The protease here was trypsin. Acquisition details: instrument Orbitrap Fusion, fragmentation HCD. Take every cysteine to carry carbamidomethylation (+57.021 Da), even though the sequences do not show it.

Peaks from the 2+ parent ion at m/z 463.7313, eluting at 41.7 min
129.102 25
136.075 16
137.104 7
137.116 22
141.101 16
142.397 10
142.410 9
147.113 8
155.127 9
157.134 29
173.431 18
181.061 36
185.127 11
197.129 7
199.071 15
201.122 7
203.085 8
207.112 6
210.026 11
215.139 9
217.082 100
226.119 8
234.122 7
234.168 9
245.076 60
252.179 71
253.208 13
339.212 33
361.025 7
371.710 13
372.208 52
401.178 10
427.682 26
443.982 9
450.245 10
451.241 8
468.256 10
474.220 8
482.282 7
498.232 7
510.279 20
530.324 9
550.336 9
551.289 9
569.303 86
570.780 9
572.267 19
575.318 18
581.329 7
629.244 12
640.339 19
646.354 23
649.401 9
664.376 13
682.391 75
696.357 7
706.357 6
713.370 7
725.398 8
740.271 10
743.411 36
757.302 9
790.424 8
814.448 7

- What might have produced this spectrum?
  DELTESPK(+8.01)
Certainty: confident
Next best: n/a

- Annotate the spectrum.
  137.12 → y(1)-H2O
155.13 → y(1)
197.13 → int(LT-H2O)
215.14 → int(LT)
217.08 → a(2)
226.12 → y(4)-NH3 2+
234.17 → y(2)-H2O
245.08 → b(2)
252.18 → y(2)
339.21 → y(3)
450.25 → y(4)-H2O
468.26 → y(4)
551.29 → y(5)-H2O
569.30 → y(5)
664.38 → y(6)-H2O
682.39 → y(6)

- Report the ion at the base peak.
  m/z 217.082 is due to a(2), that is, the first 2 residues (DE), charge 1+, minus CO.

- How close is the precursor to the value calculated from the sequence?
  m/z (calc) = 463.7315; error = -0.4 ppm.